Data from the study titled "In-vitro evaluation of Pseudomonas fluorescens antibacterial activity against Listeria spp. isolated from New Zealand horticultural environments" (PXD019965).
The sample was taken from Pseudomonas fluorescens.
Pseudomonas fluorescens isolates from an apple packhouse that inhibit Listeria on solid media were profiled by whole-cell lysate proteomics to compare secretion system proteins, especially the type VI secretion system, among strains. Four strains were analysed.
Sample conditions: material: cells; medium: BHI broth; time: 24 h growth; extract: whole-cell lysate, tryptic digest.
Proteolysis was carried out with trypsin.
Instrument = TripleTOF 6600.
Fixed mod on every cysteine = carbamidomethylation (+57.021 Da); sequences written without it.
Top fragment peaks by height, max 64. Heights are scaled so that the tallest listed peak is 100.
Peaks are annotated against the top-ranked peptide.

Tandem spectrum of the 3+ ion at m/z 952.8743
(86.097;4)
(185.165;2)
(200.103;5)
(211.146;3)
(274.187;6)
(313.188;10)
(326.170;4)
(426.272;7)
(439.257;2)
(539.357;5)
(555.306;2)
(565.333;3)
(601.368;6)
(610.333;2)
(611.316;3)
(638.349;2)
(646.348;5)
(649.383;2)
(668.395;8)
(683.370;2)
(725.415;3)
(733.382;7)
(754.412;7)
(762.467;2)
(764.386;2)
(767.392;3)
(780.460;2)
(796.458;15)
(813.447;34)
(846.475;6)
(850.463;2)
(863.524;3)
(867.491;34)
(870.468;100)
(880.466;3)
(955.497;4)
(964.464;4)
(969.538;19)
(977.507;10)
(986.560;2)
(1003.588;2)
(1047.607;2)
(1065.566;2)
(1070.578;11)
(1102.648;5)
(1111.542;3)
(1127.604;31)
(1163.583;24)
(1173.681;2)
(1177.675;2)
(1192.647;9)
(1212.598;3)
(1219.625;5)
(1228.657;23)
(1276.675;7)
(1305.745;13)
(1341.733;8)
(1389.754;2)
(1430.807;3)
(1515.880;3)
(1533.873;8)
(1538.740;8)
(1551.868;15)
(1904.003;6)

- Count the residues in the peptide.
  28 amino acid residues.

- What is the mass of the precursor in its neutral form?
  Subtract 1.00728 from the m/z and multiply the result by 3: 2855.601 Da.

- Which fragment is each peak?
  274.19 = y2+, 601.37 = y5+, 813.45 = y7+, 870.47 = y8+, 969.54 = y9+, 1070.58 = y10+, 1127.60 = y11+, 1228.66 = y12+, 1341.73 = y13+, 1551.87 = y15+, 200.10 = b2+, 313.19 = b3+, 426.27 = b4+, 539.36 = b5+, 668.40 = b6+, 725.42 = b7+, 796.46 = b8+, 867.49 = b9+, 1192.65 = b12+, 1305.75 = b13+, 1515.88 = b15+, 555.31 = y11-H2O++, 1533.87 = y15-H2O+, 986.56 = y19-H2O++, 850.46 = b9-NH3+, 211.15 = int(LP), 326.17 = int(PVE), 439.26 = int(PVEL), 86.10 = immonium L/I

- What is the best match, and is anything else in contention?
  AQLIIEGAAPVELPILTGTVGPDVIDVR
Match probability: 99%

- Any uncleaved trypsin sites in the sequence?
  None.

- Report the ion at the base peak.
  The ion y8+ accounts for m/z 870.468: the last 8 residues (GPDVIDVR), charge 1+.

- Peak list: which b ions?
  b2, b3, b4, b5, b6, b7, b8, b9, b12, b13 and b15.